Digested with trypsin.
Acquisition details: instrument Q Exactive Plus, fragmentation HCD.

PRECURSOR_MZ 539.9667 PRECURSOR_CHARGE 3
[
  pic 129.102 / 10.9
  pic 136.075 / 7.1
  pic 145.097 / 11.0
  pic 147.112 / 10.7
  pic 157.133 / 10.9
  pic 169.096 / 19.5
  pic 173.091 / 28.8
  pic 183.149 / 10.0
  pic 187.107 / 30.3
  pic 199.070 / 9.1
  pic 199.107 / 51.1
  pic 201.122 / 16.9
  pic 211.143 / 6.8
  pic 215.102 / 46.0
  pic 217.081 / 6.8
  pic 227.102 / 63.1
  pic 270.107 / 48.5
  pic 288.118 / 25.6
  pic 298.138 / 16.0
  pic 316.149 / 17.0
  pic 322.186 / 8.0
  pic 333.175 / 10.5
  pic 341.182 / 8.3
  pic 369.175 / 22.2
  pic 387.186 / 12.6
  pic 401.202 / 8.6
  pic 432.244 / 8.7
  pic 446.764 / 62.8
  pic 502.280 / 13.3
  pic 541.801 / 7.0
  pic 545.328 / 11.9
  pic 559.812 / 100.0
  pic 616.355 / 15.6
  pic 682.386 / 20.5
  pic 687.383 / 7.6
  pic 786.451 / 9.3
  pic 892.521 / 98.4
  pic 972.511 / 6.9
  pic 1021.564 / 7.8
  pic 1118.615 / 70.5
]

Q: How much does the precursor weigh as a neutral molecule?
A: With 1.00728 as the proton mass, (m/z − 1.00728) × 3 = 1616.878 Da.

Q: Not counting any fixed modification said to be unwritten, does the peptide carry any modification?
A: No modification to report.

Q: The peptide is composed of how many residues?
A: 15 residues in total.

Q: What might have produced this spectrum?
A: VDTAIPEPLHLVGEK
Confidence in the match: confident

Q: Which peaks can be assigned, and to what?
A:
559.812 → y10++
892.521 → y8
1118.615 → y10
227.102 → int(PE)
446.764 → y8++
199.107 → int(PE-CO)
270.107 → int(DTA-H2O)
215.102 → b2
187.107 → a2
173.091 → int(TA)
288.118 → int(DTA)
369.175 → b4-H2O
682.386 → y6
316.149 → b3
298.138 → b3-H2O
616.355 → y11++
502.280 → y9-H2O++
387.186 → b4
545.328 → y5
145.097 → int(TA-CO)
129.102 → y1-H2O
147.112 → y1
333.175 → y3
183.149 → int(IP-CO)
199.070 → int(DT-H2O)
432.244 → y4
401.202 → int(DTAI)
1021.564 → y9
687.383 → int(PEPLHL)
211.143 → int(IP)
217.081 → int(DT)

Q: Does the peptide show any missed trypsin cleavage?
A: Zero.

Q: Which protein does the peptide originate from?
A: Uncharacterized protein (AXG93_1200s1620, A0A176WJA1), residues 664 to 678; number of other genes with the same peptide: 1.

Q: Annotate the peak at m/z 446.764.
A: mz=446.764; ion=y8++; description=the last 8 residues (PLHLVGEK), charge 2+

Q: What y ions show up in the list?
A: y1, y3, y4, y5, y6, y8, y9, y10 and y11.